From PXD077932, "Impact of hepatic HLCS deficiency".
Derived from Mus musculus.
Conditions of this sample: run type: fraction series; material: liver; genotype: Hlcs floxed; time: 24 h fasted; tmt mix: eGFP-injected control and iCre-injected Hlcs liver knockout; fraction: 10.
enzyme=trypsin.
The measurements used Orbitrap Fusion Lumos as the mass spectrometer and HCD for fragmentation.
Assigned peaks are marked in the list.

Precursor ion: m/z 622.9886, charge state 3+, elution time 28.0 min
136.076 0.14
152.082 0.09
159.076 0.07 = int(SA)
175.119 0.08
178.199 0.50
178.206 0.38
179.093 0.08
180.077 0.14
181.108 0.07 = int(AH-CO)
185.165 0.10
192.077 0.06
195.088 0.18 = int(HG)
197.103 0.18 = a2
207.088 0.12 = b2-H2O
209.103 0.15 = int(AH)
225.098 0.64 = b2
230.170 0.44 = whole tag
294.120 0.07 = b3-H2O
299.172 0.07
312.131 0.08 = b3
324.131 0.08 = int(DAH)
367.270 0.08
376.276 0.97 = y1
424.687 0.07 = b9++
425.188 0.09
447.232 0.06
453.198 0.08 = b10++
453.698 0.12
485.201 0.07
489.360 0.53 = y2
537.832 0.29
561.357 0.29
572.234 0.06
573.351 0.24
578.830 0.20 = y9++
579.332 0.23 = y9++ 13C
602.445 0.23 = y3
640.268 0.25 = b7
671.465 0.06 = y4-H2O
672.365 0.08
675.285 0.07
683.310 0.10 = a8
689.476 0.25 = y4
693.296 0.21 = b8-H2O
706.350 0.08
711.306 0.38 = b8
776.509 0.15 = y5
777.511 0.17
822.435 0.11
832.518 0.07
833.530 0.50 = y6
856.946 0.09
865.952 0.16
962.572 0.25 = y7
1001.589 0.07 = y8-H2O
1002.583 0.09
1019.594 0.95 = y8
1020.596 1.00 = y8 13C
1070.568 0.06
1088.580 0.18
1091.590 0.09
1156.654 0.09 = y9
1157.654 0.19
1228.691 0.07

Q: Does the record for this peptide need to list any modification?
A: Yes, the peptide carries a TMT 6/10/11-plex tag on K17.

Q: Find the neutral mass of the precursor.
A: 1865.944 Da, which is the difference m/z − 1.00728 multiplied by 3.

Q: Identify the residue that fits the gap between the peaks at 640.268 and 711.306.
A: Gap of 71.038 observed, consistent with residue mass 71.037 for alanine (A).

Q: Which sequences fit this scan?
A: HSSAAADAHGEGSSLLK[+229.1629]
ID confidence: 0.99

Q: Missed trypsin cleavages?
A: Missed cleavages: none.

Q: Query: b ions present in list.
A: b2, b3, b7, b8, b9 and b10.

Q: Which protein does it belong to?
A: Oxidation resistance protein 1 (Oxr1, Q4KMM3), residues 524 to 540.

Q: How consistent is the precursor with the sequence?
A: Calculated m/z: 622.9884; error: +0.3 ppm.